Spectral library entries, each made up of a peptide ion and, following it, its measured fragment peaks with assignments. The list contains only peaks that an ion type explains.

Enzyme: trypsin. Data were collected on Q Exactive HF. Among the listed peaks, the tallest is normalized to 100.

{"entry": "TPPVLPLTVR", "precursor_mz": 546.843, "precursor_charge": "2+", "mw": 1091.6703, "mzs": [894.57, 585.37, 171.11, 175.12, 199.11, 698.46, 797.53, 294.18, 568.35], "intensities": [100, 51, 46, 20, 18, 17, 14, 13, 12], "ann": ["y8", "y5", "a2", "y1", "b2", "y6", "y7", "internal PPV", "y5-NH3"]}
P(correct): 99%